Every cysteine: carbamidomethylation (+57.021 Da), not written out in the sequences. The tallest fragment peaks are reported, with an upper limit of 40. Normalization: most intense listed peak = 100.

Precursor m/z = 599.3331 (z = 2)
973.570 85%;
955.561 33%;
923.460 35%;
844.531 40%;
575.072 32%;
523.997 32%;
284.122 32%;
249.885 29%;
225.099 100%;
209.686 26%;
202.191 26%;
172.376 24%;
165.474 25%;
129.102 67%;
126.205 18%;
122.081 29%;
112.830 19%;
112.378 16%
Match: SHEAEQKIKK (good, 90%)
Mods: none
Backbone bonds with an ion: 3 of 9
Taxon: Caenorhabditis elegans
Neutral mass: 1196.652 Da
Cleavage: one end was not made by the enzyme
Interpreted peaks:
844.531 → y7
973.570 → y8 +E
225.099 → b2 +SH
923.460 → b8
129.102 → y1-H2O
955.561 → y8-H2O

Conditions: The biological material was derived from Caenorhabditis elegans. Sample details: strain: syp-4::ha(ie29); gfp::cosa-1(meIs8); genotype: HA-tagged SYP-4, GFP-tagged COSA-1; material: meiotic nuclei from germline; time: young adult (48 hours after L1); medium: peptone-enriched nematode growth medium with E. coli OP50; treatment: bait: anti-HA antibody (SYP-4::HA); extract: anti-HA immunoprecipitation, in-gel digestion. Proteolysis was carried out with chymotrypsin.